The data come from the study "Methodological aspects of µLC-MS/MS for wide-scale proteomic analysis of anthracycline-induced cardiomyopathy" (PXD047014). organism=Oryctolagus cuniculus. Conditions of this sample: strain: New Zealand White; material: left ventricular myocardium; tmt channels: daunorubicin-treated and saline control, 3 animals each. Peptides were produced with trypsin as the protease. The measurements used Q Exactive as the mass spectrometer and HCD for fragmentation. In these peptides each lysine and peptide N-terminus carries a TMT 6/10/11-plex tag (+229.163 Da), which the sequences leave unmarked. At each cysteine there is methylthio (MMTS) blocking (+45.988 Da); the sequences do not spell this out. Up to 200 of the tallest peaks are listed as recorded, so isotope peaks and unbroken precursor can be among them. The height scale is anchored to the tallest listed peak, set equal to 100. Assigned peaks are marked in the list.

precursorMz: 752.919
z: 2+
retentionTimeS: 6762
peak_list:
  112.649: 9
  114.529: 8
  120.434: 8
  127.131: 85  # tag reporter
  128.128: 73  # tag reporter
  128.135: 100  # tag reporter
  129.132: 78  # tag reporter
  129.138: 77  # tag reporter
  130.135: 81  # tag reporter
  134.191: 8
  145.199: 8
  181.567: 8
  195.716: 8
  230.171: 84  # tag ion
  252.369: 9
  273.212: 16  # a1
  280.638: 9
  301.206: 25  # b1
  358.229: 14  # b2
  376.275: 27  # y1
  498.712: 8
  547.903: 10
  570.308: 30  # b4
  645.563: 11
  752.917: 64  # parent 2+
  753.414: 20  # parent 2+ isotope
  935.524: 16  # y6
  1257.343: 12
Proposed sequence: AGPDLTESEK
Confidence in the match: fairly confident, 90%
Monoisotopic mass: 1503.8186 Da; Intensity explained: 87%; Order not shown by the fragments: P3-D4, L5-E9